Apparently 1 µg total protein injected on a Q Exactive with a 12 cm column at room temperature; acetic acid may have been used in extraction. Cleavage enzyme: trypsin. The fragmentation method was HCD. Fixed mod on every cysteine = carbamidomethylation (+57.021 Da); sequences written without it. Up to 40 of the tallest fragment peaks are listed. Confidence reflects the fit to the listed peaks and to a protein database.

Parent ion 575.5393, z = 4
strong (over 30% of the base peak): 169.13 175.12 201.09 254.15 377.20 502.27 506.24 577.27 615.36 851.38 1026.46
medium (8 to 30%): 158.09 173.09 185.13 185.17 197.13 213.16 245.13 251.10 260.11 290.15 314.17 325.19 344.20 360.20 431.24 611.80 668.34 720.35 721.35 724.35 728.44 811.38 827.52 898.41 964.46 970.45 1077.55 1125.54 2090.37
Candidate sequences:
1. LAMQEFMILPVGASSFAEAMR, 99%
Mods: none
Elemental formula: C102H163N25O29S3
Monoisotopic mass: 2298.1211 Da
Error: +3.1 ppm
Matched intensity: 75%
Backbone bonds with an ion: 14 of 20
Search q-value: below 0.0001
Order not shown by the fragments: L1-A2, M3-F6, G12-A13, A19-M20
Annotated peaks: y1+ = 175.12; y3+ = 377.20; y4+ = 506.24; y5+ = 577.27; y6+ = 724.35; y7+ = 811.38; y8+ = 898.41; y10+ = 1026.46; y11+ = 1125.54; y12++ = 611.80; y13++ = 668.34; b2+ = 185.13; b6+ = 720.35; b7+ = 851.38; b8+ = 964.46; b9+ = 1077.55; y1-NH3+ = 158.09; int PV-CO = 169.13; int AE-CO = 173.09; int PV = 197.13; int AE = 201.09; int MI = 245.13; int PVG = 254.15; int MQ = 260.11; int PVGA = 325.19